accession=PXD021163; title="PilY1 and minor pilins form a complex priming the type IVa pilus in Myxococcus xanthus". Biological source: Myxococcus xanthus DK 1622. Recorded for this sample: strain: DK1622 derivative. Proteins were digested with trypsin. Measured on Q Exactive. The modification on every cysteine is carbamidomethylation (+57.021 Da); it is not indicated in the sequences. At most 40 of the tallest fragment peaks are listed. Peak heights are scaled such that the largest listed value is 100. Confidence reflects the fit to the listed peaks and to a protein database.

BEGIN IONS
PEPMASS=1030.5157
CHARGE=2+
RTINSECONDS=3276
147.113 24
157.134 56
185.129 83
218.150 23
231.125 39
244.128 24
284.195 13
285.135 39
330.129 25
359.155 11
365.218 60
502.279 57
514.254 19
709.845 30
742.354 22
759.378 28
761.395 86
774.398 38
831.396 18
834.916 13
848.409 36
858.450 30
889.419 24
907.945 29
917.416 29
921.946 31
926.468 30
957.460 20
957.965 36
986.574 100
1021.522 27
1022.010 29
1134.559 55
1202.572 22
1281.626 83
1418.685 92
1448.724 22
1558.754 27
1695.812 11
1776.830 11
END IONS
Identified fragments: y1+ +K = 147.113 | y2+ +A = 218.150 | y3+ +F = 365.218 | y4+ +H = 502.279 | y6+ +QE = 759.378 | y7+ +V = 858.450 | y9+ +FE = 1134.559 | y10+ +F = 1281.626 | y11+ +H = 1418.685 | y11++ = 709.845 | y14+ +DDK = 1776.830 | b2+ +AI = 185.129 | b3+ +V = 284.195 | b5+ +DD = 514.254 | b8+ +KHF = 926.468 | b10+ +FE = 1202.572 | b13+ +VQE = 1558.754 | b14+ +H = 1695.812 | b14++ = 848.409 | b15++ +F = 921.946 | b16++ +A = 957.460 | y6-NH3+ = 742.354 | b7-H2O+ = 761.395 | a2+ = 157.134 | parent-H2O++ = 1021.522 | parent-NH3++ = 1022.010 | internal DK = 244.128 | internal HF = 285.135 | internal VDD = 330.129 | internal DDK = 359.155 | b16++ isotope = 957.965
Candidate peptides: {"AIVDDKHFFEVQEHFAK": "99%"}
Modifications: none; Explained intensity: 78%; Bond coverage: 12 of 16; From protein: Propionyl-CoA carboxylase beta chain (pccB, Q1DDA0); Location: 295-311; Organism: Myxococcus xanthus; Neutral mass: 2059.017 Da; Order not fixed by the main ion series: A1-I2, F9-E10, Q12-E13